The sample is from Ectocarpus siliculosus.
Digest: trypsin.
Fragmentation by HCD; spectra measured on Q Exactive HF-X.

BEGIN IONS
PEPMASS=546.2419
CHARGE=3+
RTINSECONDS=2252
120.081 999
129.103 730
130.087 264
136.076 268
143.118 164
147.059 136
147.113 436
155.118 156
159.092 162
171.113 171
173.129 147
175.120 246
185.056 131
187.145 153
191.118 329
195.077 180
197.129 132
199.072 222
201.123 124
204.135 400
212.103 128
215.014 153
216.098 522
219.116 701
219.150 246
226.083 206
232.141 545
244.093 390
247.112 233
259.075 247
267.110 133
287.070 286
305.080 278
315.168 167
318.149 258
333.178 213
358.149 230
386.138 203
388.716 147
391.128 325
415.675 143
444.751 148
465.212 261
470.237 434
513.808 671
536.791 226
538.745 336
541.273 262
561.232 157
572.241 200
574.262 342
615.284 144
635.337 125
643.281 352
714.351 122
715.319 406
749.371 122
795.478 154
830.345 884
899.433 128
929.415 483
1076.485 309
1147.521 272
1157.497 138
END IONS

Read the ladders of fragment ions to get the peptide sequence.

Neutral mass 1635.704 Da (precursor m/z 546.2419, 3+).

Reading from the C-terminal end, the y series starts at water plus a proton (19.018):
y1 147.113: +128.095 = K
y2 204.135: +57.022 = G
y3 333.178: +129.043 = E
y4 470.237: +137.059 = H
y5 541.273: +71.036 = A
y? 715.319: +174.046 = perhaps S + S
y? 830.345: +115.026 = D
y? 929.415: +99.070 = V
y? 1076.485: +147.070 = F
y? 1147.521: +71.036 = A
The last y ion falls 489.19 short of MH+, which corresponds to a stretch that the mass alone does not identify

b series read N-terminus first; origin at a proton (1.007):
b2 244.093: +243.086 = a gap that may be D + Q, or E + N, or G + W (this step gives no order)
b3 391.128: +147.035 = M(+15.99)
b5 561.232: +170.104 = a gap that may be A + V, or G + L/I (this step gives no order)

Joining the ladders at b 391.128 and y 1147.521: 99.07 = V

Result: <243.086>M[+15.9949]VAFVD<174.046>AHEGK, incomplete where a mass is shown.

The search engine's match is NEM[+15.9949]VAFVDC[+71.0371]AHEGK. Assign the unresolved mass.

243.086 Da is NE, whose residues add up to 243.086.
174.046 Da is C[+71.0371], whose residues add up to 174.046.
Calculated mass 1635.702 Da; observed 1635.704 Da.

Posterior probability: 0.90
Fragment annotation:
147.113	y1 +K
204.135	y2 +G
333.178	y3 +E
470.237	y4 +H
541.273	y5 +A
715.319	y6 +C[+71.0371]
830.345	y7 +D
415.675	y7++
929.415	y8 +V
465.212	y8++
1076.485	y9 +F
538.745	y9++
1147.521	y10 +A
574.262	y10++
244.093	b2 +NE
391.128	b3 +M[+15.9949]
561.232	b5 +VA
129.103	y1-H2O
130.087	y1-NH3
315.168	y3-H2O
615.284	y11-NH3++
226.083	b2-H2O
216.098	a2
143.118	int(VA-CO)
171.113	int(VA)
219.116	int(M[+15.9949]V-CO)
247.112	int(M[+15.9949]V)
267.110	int(HE)
318.149	int(M[+15.9949]VA)
120.081	imm F